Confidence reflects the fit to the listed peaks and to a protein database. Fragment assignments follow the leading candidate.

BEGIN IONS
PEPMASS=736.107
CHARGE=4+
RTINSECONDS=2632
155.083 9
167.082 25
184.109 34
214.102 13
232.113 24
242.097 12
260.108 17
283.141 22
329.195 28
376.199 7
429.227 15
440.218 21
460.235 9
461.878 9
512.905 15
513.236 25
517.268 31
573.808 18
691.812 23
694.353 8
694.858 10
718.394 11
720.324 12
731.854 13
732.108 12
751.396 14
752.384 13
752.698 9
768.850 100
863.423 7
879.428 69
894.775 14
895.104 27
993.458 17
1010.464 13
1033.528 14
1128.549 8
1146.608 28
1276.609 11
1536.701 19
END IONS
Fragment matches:
155.083	int(PG)
232.113	a2
242.097	b2-H2O
260.108	b2
283.141	int(QPG)
329.195	y3
429.227	int(PPPH)
440.218	y8²⁺
460.235	y4
512.905	y15³⁺
513.236	y15³⁺ isotope
691.812	y13²⁺
694.353	b13-H2O²⁺
694.858	b13-H2O²⁺ isotope
720.324	y14²⁺
731.854	precursor-NH3⁴⁺
732.108	precursor-NH3⁴⁺ isotope
768.850	y15²⁺
879.428	y8
894.775	y26³⁺
895.104	y26³⁺ isotope
993.458	b9-NH3
1010.464	y9
1536.701	y15
Likeliest peptide: QMPPPHPPQPGQIPGPGSMMPGQHMPGR - 90%
Explained intensity: 68%
Bond coverage: 8 of 27
Protein match: SWI/SNF complex subunit SMARCC1 (SMARCC1, Q92922)
Species: Homo sapiens
Measured neutral mass: 2940.399 Da
Order not shown by the fragments: Q1-M2, P3-I13, P16-M19, P21-H24, P26-R28

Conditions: The sample under study is from Homo sapiens. Fragmentation = HCD.